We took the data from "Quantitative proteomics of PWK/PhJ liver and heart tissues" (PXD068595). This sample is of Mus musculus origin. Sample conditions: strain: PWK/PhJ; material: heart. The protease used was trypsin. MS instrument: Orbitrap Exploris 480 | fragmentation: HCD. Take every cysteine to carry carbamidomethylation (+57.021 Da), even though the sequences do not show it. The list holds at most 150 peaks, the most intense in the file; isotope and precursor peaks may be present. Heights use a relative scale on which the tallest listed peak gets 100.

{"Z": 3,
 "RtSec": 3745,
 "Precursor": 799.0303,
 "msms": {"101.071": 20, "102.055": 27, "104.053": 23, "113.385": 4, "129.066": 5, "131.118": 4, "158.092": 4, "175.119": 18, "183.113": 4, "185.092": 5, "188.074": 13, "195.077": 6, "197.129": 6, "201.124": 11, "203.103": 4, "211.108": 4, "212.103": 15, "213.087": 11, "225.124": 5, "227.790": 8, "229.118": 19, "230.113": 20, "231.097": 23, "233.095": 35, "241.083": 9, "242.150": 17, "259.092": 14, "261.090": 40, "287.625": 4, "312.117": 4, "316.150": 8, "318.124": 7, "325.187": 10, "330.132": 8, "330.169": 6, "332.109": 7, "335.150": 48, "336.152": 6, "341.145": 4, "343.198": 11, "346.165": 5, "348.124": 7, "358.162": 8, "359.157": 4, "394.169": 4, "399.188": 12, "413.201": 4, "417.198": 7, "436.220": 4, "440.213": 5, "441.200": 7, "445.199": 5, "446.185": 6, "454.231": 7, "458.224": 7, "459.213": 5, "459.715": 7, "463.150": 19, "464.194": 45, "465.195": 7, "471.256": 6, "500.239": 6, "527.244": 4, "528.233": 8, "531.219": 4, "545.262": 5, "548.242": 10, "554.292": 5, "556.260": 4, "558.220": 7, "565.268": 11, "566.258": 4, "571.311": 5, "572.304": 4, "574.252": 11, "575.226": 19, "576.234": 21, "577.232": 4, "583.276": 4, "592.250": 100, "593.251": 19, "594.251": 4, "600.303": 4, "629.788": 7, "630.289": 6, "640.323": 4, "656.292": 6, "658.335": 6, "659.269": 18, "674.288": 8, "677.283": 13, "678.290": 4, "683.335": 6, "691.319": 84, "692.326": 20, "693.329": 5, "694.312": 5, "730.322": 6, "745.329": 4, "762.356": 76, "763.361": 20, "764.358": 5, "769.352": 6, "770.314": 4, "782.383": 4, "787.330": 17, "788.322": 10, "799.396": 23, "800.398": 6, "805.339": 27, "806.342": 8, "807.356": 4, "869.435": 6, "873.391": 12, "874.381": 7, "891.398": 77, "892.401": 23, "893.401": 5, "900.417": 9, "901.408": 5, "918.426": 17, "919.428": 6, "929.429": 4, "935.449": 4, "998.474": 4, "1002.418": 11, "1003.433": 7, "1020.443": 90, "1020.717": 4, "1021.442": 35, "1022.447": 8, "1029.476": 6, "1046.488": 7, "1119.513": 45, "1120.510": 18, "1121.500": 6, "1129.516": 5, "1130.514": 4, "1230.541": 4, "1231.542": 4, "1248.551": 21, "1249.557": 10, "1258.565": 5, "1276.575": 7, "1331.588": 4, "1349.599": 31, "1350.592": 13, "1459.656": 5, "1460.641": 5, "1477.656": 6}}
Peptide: MESDLTQLQTEVEEAVQECR (confidence 0.99)
Monoisotopic mass: 2394.0679 Da; Error: +0.5 ppm; Bonds covered: 18 of 19; Taxon: Mus musculus; Precursor neutral mass: 2394.069 Da
Ion assignments: Imm-Q at 101.071; Imm-E at 102.055; Imm-M at 104.053; y1-NH3 at 158.092; y1 at 175.119; internal DL-CO at 201.124; internal TE-CO at 203.103; internal TQ-H2O at 212.103; internal TE-H2O at 213.087; internal DL at 229.118; internal TQ at 230.113; internal TE at 231.097; a2 at 233.095; internal EE-H2O at 241.083; internal QL at 242.150; internal EE at 259.092; b2 at 261.090; y4-H2O^2+ at 287.625; internal EEA-H2O at 312.117; internal SDL at 316.150; y2-NH3 at 318.124; internal LTQ-H2O at 325.187; internal EEA at 330.132; internal DLT at 330.169; internal ESD at 332.109; y2 at 335.150; y2 M+1 at 336.152; internal QTE-H2O at 341.145; internal LTQ at 343.198; y5^2+ at 346.165; b3 at 348.124; internal EVE at 358.162; internal QTE at 359.157; internal SDLT at 417.198; y3-H2O at 446.185; internal DLTQ at 458.224; b4 at 463.150; y3 at 464.194; y3 M+1 at 465.195; internal TQLQ at 471.256; a5 at 548.242; b5-H2O at 558.220; y4-NH3 at 575.226; b5 at 576.234; b5 M+1 at 577.232; y4 at 592.250; y4 M+1 at 593.251; y4 M+2 at 594.251; b6-H2O at 659.269; y5-NH3 at 674.288; b6 at 677.283; b6 M+1 at 678.290; y5 at 691.319; y5 M+1 at 692.326; y5 M+2 at 693.329; y12-H2O^2+ at 730.322; y6-NH3 at 745.329; y6 at 762.356; y6 M+1 at 763.361; y6 M+2 at 764.358; b7-H2O at 787.330; b7 at 805.339; b7 M+1 at 806.342; y7-H2O at 873.391; y7-NH3 at 874.381; y7 at 891.398; y7 M+1 at 892.401; y7 M+2 at 893.401; b8-H2O at 900.417; b8 at 918.426; b8 M+1 at 919.428; y8 at 1020.443; y8 M+1 at 1021.442; y8 M+2 at 1022.447; b9 at 1046.488; y9 at 1119.513; y9 M+1 at 1120.510; b10-H2O at 1129.516; b10-H2O M+1 at 1130.514; y10-H2O at 1230.541; y10-H2O M+1 at 1231.542; y10 at 1248.551; y10 M+1 at 1249.557; b11-H2O at 1258.565; b11 at 1276.575; y11-H2O at 1331.588; y11 at 1349.599; y11 M+1 at 1350.592; y12-H2O at 1459.656; y12-NH3 at 1460.641; y12 at 1477.656